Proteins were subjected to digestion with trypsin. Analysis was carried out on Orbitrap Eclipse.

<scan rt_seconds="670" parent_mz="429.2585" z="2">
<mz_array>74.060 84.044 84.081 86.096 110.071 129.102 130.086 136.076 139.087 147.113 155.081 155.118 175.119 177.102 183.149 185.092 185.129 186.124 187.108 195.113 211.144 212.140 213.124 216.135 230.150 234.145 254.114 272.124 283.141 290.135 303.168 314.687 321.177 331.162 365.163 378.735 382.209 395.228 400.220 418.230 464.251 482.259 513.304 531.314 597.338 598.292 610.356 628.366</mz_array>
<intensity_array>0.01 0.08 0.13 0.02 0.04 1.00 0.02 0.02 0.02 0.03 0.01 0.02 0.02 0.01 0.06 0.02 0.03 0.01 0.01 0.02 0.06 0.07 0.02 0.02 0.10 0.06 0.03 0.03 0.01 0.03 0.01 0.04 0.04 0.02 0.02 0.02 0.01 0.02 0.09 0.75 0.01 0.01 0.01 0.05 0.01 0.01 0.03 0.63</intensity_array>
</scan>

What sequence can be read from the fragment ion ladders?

Neutral mass 856.502 Da (precursor m/z 429.2585, 2+).

Series: y; read from: C-terminus; start: water plus a proton (19.018):
y1 147.113: +128.095 = K
y2 234.145: +87.032 = S
y3 321.177: +87.032 = S
y4 418.230: +97.053 = P
y5 531.314: +113.084 = L/I
y6 628.366: +97.052 = P
Subtracting the last y ion from MH+: 229.14 = a gap that fits K + T (order open)

Reading, N- to C-terminus: [229.14 Da]PLPSSK (unresolved stretches are given as masses). Read L as L or I.

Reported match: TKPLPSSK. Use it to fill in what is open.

TK weighs 229.143, for the gap of 229.14.
The peptide's calculated mass is 856.502 Da.

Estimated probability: 99%
What each peak is: 129.102 is y1-H2O | 418.230 is y4 | 628.366 is y6 | 84.081 is immonium K-NH3 | 230.150 is b2 | 400.220 is y4-H2O | 212.140 is b2-H2O | 183.149 is internal PL-CO | 234.145 is y2 | 211.144 is internal PL | 531.314 is y5 | 314.687 is y6++ | 321.177 is y3 | 254.114 is internal PSS-H2O | 147.113 is y1 | 610.356 is y6-H2O | 272.124 is internal PSS | 130.086 is y1-NH3 | 86.096 is immonium L/I | 216.135 is y2-H2O | 378.735 is y7++ | 395.228 is internal PLPS | 185.092 is internal PS | 213.124 is b2-NH3 | 74.060 is a1 | 513.304 is y5-H2O | 482.259 is internal PLPSS | 303.168 is y3-H2O